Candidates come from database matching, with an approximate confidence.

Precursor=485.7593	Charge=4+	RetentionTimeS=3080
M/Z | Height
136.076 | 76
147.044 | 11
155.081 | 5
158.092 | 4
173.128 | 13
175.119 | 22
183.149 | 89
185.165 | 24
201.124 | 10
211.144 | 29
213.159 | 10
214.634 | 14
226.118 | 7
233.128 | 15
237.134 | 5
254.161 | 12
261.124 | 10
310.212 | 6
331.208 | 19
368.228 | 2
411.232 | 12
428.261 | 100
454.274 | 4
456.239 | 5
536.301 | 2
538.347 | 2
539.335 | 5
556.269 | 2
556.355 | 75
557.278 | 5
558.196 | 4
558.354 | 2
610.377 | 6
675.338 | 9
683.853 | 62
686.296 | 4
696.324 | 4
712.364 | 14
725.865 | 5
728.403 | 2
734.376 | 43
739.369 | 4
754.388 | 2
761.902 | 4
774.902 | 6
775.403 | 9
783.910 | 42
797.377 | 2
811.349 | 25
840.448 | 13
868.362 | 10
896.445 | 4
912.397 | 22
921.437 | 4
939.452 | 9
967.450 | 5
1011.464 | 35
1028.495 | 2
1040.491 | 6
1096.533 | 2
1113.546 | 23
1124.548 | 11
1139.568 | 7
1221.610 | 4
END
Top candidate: YPIVTPRPAC[Carbamidomethyl]GGDKPGVR (confidence 0.99)
PTMs: carbamidomethylation on C10; Precursor error: -0.9 ppm; Backbone bonds with an ion: 10 of 17; Protein: Aggrecan core protein (ACAN, P16112); Residues: 634-651; Observed mass: 1939.008 Da; Order not shown by the fragments: Y1-P2, P6-R7, P8-G11, G12-D13, G16-V17
Marked peaks: immonium Y 136.076, internal PG 155.081, y1-NH3 158.092, internal VT-CO 173.128, y1 175.119, internal PI-CO 183.149, internal IV-CO 185.165, internal VT 201.124, internal PI 211.144, internal IV 213.159, y4²⁺ 214.634, a2 233.128, internal PR 254.161, b2 261.124, internal PIV 310.212, y3 331.208, y4-NH3 411.232, y4 428.261, internal VTPR 454.274, y13³⁺ 456.239, y5 556.355, y11²⁺ 557.278, internal PAC[Carbamidomethyl]GGD 558.196, y13-NH3²⁺ 675.338, y13²⁺ 683.853, y14-NH3²⁺ 725.865, y7 728.403, y14²⁺ 734.376, y15-H2O²⁺ 774.902, y15-NH3²⁺ 775.403, y15²⁺ 783.910, y16²⁺ 840.448, y11 1113.546

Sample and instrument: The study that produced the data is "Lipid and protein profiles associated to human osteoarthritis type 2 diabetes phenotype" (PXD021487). The sample was obtained from Homo sapiens. Human articular cartilage from osteoarthritis patients with or without type 2 diabetes was profiled to find protein (and lipid) differences linked to the metabolic osteoarthritis/diabetes phenotype. The proteomic part uses label-free shotgun LC-MS/MS of cartilage digests. Enzyme: trypsin. Note that the data were acquired on Q Exactive with HCD fragmentation.